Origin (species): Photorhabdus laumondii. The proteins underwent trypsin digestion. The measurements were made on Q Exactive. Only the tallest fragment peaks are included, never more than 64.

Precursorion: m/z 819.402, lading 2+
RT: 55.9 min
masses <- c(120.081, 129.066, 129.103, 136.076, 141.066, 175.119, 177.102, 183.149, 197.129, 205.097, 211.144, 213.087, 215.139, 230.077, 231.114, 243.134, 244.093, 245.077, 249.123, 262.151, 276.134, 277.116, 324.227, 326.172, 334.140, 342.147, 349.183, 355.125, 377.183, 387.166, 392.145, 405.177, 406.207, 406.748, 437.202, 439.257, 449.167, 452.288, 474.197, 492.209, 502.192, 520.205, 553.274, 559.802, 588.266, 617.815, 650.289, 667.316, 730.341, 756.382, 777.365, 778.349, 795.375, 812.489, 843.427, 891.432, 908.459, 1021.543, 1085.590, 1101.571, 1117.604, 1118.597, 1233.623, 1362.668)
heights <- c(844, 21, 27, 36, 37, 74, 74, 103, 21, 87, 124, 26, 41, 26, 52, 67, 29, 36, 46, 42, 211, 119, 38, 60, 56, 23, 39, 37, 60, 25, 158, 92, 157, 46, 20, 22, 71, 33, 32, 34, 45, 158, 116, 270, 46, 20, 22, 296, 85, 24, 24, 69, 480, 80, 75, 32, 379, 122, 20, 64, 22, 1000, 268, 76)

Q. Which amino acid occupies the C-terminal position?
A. That is arginine (R).

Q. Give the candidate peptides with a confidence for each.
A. AGFEDPLLQNFGSSR
Probability correct: 0.99

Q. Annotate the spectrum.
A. 120.08 [immonium F] | 129.07 [b2] | 175.12 [y1] | 177.10 [int(GF-CO)] | 183.15 [int(PL-CO)] | 205.10 [int(GF)] | 211.14 [int(PL)] | 213.09 [int(DP)] | 245.08 [int(ED)] | 249.12 [int(FE-CO)] | 262.15 [y2] | 276.13 [b3] | 277.12 [int(FE)] | 324.23 [int(PLL)] | 326.17 [int(DPL)] | 334.14 [int(GFE)] | 349.18 [y3] | 377.18 [a4] | 387.17 [b4-H2O] | 392.15 [int(FED)] | 405.18 [b4] | 406.21 [y4] | 439.26 [int(DPLL)] | 449.17 [int(GFED)] | 452.29 [int(PLLQ)] | 492.21 [a5] | 502.19 [b5-H2O] | 520.21 [b5] | 553.27 [y5] | 559.80 [y10(2+)] | 650.29 [y6-NH3] | 667.32 [y6] | 730.34 [b7] | 777.37 [y7-H2O] | 778.35 [y7-NH3] | 795.38 [y7] | 843.43 [b8] | 891.43 [y8-NH3] | 908.46 [y8] | 1021.54 [y9] | 1101.57 [y10-NH3] | 1118.60 [y10] | 1233.62 [y11] | 1362.67 [y12]

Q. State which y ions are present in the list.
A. y1, y2, y3, y4, y5, y6, y7, y8, y9, y10, y11 and y12.

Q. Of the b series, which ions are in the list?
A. b2, b3, b4, b5, b7 and b8.